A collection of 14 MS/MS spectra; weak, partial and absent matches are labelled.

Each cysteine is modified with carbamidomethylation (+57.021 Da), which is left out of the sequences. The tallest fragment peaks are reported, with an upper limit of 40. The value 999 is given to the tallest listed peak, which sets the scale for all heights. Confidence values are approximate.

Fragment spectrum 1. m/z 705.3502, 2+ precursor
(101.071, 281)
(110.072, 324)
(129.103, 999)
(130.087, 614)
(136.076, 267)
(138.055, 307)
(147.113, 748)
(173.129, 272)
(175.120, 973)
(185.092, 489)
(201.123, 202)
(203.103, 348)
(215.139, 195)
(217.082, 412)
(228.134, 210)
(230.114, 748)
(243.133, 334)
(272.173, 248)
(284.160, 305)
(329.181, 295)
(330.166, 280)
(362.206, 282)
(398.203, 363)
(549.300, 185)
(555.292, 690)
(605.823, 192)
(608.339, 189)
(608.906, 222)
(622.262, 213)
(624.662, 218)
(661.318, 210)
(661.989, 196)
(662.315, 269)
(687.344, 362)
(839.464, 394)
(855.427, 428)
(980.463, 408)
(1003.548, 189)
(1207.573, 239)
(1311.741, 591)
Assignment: TTVQQEPLESGAK + a sodium ion in place of a proton (+21.982 Da) (site open)
Probability: 40%
Other candidates: another sequence or form [60%]
Peak labels:
101.071 → Imm-Q
129.103 → y1-H2O
130.087 → y1-NH3
147.113 → y1
185.092 → b2-H2O
201.123 → y2-NH3
203.103 → b2
284.160 → b3-H2O
329.181 → internal-TVQ
362.206 → y4
687.344 → b6
980.463 → y9
1207.573 → y11

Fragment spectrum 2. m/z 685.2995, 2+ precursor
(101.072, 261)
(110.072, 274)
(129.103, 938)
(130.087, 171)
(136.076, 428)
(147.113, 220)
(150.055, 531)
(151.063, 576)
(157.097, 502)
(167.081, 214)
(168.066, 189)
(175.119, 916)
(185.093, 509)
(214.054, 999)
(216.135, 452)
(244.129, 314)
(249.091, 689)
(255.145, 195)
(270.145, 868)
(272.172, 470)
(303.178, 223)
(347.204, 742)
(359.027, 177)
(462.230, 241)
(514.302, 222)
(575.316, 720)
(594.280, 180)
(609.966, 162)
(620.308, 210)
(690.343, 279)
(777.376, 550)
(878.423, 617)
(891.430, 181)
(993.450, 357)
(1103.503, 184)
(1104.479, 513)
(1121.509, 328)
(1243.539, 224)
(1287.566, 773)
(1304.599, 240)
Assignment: TM[Oxidation]QN[Deamidated]TSDLDTAR
Probability: 99%
Calculated mass: 1368.5827 Da | Mass error: +1.3 ppm | Protein match: Junction plakoglobin (JUP, P14923)
Peak labels:
101.072 → Imm-Q
175.119 → y1
185.093 → b2-CH4SO
249.091 → b2
347.204 → y3
462.230 → y4
575.316 → y5
690.343 → y6
777.376 → y7
878.423 → y8
993.450 → y9
1103.503 → y10-H2O
1104.479 → y10-NH3
1121.509 → y10

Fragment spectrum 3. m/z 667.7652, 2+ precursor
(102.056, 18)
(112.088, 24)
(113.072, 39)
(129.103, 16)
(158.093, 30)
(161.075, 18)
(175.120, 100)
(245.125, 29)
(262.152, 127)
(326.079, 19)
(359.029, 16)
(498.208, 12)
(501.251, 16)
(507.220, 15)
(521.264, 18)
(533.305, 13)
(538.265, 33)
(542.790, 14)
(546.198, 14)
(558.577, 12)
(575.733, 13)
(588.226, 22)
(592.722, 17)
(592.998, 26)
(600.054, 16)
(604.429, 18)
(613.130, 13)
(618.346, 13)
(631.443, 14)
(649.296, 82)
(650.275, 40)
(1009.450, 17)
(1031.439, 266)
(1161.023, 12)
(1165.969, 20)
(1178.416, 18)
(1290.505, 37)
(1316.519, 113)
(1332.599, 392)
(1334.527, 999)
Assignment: GMDGSTNETASSR and a sodium ion in place of a proton (+21.982 Da), position not fixed by the fragments
Probability: 40%
Other candidates: another sequence or form [60%]
Peak labels:
112.088 → Imm-R-NH3
158.093 → y1-NH3
161.075 → a2
175.120 → y1
245.125 → y2-NH3
262.152 → y2
507.220 → y10-H2O++
521.264 → y5
1031.439 → y10
1334.527 → precursor

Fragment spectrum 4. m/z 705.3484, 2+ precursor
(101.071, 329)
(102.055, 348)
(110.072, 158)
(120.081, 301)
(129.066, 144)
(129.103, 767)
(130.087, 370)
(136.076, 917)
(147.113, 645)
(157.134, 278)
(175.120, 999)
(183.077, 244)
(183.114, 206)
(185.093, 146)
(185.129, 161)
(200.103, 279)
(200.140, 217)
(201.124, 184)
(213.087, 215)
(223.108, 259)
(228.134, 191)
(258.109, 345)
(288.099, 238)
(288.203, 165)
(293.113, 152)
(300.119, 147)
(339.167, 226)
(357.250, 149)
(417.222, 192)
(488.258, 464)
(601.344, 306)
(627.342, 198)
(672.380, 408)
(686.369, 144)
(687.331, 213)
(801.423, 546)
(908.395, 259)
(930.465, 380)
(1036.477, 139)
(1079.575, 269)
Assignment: VGAEELTADQNLK and a sodium ion in place of a proton (+21.982 Da), position not fixed by the fragments
Probability: 25%
Other candidates: another sequence or form [75%]
Peak labels:
101.071 → Imm-Q
102.055 → Imm-E
129.103 → a2
130.087 → y1-NH3
147.113 → y1
200.140 → a3
228.134 → b3
258.109 → internal-GAE
339.167 → b4-H2O
908.395 → b9
1036.477 → y9-NH3

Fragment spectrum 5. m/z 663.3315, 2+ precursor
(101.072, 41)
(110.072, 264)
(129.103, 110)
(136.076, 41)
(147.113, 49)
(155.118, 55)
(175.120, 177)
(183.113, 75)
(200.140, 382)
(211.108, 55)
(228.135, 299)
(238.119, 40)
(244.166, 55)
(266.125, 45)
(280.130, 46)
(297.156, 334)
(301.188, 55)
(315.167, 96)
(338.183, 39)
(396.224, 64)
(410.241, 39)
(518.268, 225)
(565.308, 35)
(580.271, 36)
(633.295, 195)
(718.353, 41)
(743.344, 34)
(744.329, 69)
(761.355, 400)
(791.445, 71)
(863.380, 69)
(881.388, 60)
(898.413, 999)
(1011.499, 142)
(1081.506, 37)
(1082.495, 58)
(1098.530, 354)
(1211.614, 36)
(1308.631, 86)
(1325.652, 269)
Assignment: NLSIHQDNTQR
Probability: 99%
Calculated mass: 1324.6484 Da | Mass error: +0.1 ppm | Protein match: Cohesin subunit SA-1 (STAG1, Q8WVM7)
Peak labels:
101.072 → Imm-Q
110.072 → Imm-H
175.120 → y1
200.140 → a2
211.108 → b2-NH3
228.135 → b2
266.125 → internal-HQ
297.156 → b3-H2O
315.167 → b3
338.183 → b6-H2O++
410.241 → b4-H2O
518.268 → y4
565.308 → b5
633.295 → y5
743.344 → y6-H2O
744.329 → y6-NH3
761.355 → y6
881.388 → y7-NH3
898.413 → y7
1011.499 → y8
1081.506 → y9-NH3
1098.530 → y9
1211.614 → y10
1325.652 → precursor

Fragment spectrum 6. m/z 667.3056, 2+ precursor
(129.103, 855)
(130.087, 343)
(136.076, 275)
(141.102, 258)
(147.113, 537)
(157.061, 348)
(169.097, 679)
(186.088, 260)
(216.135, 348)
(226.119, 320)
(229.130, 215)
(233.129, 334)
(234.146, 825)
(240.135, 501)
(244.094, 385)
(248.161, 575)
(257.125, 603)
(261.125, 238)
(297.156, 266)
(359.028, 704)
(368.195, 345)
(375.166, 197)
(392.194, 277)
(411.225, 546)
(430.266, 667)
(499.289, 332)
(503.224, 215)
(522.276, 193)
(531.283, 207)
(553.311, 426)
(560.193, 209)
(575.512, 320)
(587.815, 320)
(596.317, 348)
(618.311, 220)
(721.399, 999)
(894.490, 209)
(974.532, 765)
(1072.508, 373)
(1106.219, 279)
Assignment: SSSPYSKS[Phospho]PVSK
Probability: 90%
Other candidates: SSSPYS[Phospho]KSPVSK [5%]
Positional isomers that this scan does not fully resolve.
Calculated mass: 1332.5963 Da | Mass error: +0.3 ppm | Protein match: Bcl-2-associated transcription factor 1 (BCLAF1, Q9NYF8)
Peak labels (top candidate):
129.103 → y1-H2O
130.087 → y1-NH3
136.076 → Imm-Y
147.113 → y1
157.061 → b2-H2O
216.135 → y2-H2O
234.146 → y2
244.094 → b3-H2O
430.266 → y4
499.289 → y5-H3PO4
531.283 → y10-H3PO4++
618.311 → precursor-H3PO4++
974.532 → y9-H3PO4
1072.508 → y9

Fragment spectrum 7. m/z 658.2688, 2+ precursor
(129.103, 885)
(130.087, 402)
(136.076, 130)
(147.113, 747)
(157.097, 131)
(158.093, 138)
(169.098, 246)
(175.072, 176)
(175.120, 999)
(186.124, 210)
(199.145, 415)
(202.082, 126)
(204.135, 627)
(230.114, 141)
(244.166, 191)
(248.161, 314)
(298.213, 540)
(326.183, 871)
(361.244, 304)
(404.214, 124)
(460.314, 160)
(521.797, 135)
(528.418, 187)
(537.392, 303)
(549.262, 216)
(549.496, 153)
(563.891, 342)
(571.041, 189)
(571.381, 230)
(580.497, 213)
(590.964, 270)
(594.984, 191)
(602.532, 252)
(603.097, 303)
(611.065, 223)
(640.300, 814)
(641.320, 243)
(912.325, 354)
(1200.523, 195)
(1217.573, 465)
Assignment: DSDENLTDAEGK with a sodium ion in place of a proton (+21.982 Da); the site is not settled
Probability: 40%
Other candidates: another sequence or form [60%]
Peak labels:
129.103 → y1-H2O
130.087 → y1-NH3
147.113 → y1
175.072 → a2
186.124 → y2-H2O
204.135 → y2
404.214 → y4
912.325 → b8

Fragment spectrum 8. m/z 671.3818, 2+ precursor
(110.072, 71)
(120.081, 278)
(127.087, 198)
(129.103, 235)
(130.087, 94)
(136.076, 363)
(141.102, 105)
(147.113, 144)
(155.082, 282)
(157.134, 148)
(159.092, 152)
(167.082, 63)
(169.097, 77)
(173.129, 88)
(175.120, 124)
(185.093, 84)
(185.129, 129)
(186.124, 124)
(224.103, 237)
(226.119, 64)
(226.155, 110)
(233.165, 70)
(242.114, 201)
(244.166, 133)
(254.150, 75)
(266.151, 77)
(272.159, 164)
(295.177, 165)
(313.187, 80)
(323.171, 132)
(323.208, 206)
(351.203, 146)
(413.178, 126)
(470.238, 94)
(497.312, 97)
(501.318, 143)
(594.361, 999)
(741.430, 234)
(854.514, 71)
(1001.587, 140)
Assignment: KPGDPPGPPRPPK at M+2
Probability: 30%
Other candidates: TVAGGLPGAGLFGPK [15%]; another sequence or form [55%]
The fragments do not clearly separate these candidates.
Peak labels (top candidate):
129.103 → y1-H2O
130.087 → y1-NH3
147.113 → y1
226.155 → b2
244.166 → y2
266.151 → b3-NH3
323.208 → y3-H2O
497.312 → y4
594.361 → y5

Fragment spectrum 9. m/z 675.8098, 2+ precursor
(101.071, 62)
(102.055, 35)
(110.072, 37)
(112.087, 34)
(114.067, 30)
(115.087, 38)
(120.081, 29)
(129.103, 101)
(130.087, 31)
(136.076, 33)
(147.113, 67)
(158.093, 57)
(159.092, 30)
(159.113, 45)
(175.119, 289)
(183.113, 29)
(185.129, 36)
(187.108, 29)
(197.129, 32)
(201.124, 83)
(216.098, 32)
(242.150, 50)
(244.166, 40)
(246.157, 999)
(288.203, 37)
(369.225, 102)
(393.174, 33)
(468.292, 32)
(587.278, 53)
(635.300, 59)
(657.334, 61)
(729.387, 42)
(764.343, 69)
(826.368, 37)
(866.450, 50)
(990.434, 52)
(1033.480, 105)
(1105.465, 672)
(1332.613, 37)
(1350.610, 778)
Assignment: AAVELEEPEDAR, carrying a sodium ion in place of a proton (+21.982 Da) at an undetermined site
Probability: 90%
Protein match: Pre-mRNA-processing factor 6 (PRPF6, O94906)
Peak labels:
102.055 → Imm-E
112.087 → Imm-R-NH3
115.087 → a2
158.093 → y1-NH3
175.119 → y1
242.150 → b3
246.157 → y2
393.174 → b4
587.278 → y5
635.300 → b6
764.343 → b7
990.434 → b9
1105.465 → b10
1350.610 → precursor

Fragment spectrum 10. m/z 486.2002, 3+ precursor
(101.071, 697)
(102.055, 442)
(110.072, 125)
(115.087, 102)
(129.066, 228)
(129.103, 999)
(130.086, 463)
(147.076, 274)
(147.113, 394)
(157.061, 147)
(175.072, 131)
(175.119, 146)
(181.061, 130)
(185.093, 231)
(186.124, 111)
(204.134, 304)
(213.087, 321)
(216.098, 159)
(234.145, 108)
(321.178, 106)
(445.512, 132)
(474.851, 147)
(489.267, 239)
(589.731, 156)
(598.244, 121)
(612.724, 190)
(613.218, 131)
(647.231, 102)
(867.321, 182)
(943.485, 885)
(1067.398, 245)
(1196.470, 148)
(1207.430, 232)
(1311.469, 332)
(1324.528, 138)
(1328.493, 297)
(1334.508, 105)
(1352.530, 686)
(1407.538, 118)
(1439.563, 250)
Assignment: NEEQKAEQEEGK with a calcium ion in place of two protons (+37.947 Da) (unlocalised)
Probability: 40%
Other candidates: another sequence or form [60%]
Peak labels:
101.071 → Imm-Q
102.055 → Imm-E
129.103 → y1-H2O
130.086 → y1-NH3
147.113 → y1
186.124 → y2-H2O
204.134 → y2
216.098 → a2
598.244 → y10-H2O++
647.231 → b11-NH3++
867.321 → b7
1196.470 → y10-NH3
1324.528 → y11-H2O

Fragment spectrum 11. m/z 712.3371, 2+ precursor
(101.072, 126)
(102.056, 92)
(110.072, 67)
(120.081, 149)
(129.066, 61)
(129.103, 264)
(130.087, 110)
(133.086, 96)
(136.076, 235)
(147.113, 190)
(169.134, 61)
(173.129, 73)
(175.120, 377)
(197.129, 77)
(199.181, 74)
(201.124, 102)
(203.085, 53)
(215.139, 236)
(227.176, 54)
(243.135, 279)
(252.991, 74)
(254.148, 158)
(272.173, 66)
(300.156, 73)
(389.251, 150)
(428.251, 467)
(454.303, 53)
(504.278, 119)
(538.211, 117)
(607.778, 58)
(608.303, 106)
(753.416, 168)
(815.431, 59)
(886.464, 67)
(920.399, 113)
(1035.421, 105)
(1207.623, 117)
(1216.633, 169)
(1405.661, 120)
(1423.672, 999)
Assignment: ASLEDAPVDDLTR plus a sodium ion in place of a proton (+21.982 Da), site not determined
Probability: 40%
Other candidates: another sequence or form [60%]
Peak labels:
175.120 → y1
254.148 → b3-H2O
389.251 → y3
504.278 → y4
538.211 → b5
815.431 → y7
886.464 → y8
920.399 → b9
1035.421 → b10
1423.672 → precursor

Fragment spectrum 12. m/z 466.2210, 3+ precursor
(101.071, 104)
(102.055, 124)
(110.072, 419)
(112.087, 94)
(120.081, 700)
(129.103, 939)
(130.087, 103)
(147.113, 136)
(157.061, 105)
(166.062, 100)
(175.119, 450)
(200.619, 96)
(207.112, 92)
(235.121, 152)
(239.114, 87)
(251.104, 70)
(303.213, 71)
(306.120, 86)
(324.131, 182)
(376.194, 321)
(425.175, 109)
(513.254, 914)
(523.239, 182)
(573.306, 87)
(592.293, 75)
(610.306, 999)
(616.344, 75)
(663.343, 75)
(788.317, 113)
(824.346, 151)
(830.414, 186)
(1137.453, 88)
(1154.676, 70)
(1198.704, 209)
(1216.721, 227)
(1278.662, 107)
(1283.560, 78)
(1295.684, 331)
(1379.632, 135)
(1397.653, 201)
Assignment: LKQSAEEQAQAR with a calcium ion in place of two protons (+37.947 Da) (unlocalised)
Probability: 35%
Other candidates: another sequence or form [65%]
Peak labels:
101.071 → Imm-Q
102.055 → Imm-E
112.087 → Imm-R-NH3
175.119 → y1
573.306 → y5
824.346 → b7
1137.453 → y10-H2O
1283.560 → y11

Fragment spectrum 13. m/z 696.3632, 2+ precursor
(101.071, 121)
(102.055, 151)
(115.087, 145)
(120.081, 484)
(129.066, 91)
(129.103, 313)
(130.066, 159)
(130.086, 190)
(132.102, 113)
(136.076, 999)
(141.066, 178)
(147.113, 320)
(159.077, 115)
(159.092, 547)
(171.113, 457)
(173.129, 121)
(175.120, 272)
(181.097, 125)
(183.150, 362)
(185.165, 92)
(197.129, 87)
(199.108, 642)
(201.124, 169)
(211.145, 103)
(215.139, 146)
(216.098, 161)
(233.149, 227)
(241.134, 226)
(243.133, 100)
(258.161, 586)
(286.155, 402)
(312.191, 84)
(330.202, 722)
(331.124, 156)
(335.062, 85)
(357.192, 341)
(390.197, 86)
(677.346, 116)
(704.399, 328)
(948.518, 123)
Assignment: WVAVLSQDYPTL
Probability: 75%
Other candidates: another sequence or form [25%]
Peak labels:
101.071 → Imm-Q
132.102 → y1
136.076 → Imm-Y
159.092 → Imm-W
171.113 → internal-VA
173.129 → internal-LS-CO
181.097 → internal-PT-H2O
199.108 → internal-PT
201.124 → internal-LS
215.139 → y2-H2O
216.098 → internal-SQ
233.149 → y2
258.161 → a2
286.155 → b2
312.191 → y3-H2O
330.202 → y3
331.124 → internal-SQD
357.192 → b3

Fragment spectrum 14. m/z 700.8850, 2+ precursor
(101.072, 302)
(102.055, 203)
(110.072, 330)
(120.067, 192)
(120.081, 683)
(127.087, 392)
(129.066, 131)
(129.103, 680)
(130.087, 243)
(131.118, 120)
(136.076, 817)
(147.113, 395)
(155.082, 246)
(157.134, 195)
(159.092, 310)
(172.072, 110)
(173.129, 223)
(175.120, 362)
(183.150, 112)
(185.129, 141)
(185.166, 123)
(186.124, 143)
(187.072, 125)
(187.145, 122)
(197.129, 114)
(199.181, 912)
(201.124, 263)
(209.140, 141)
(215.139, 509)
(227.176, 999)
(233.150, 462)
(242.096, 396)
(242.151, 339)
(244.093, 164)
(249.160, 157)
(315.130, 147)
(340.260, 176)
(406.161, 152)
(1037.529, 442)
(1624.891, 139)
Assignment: LLLQGEADQSLLT
Probability: 80%
Other candidates: another sequence or form [20%]
Peak labels:
101.072 → Imm-Q
102.055 → y1-H2O
120.067 → y1
199.181 → a2
215.139 → y2-H2O
227.176 → b2
233.150 → y2
315.130 → internal-QGE
340.260 → b3
1037.529 → b10-H2O

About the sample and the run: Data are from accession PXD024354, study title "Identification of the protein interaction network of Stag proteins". The sample was obtained from Homo sapiens. The study maps chromatin-bound STAG1 (SA1) interaction partners in HCT116 cells with and without acute auxin-induced RAD21 (cohesin) degradation. SA1 immunoprecipitations from untreated, auxin-treated, control siRNA and SA1 siRNA cells, plus IgG mock pulldowns, were compared by label-free quantification in three biological replicates. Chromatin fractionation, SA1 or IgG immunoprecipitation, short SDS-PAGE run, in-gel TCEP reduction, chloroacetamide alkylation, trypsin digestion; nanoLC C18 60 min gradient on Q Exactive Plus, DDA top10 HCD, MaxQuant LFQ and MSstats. Digested with trypsin. Multiply charged fragments may be listed at their singly charged m/z, since the data were charge-deconvoluted.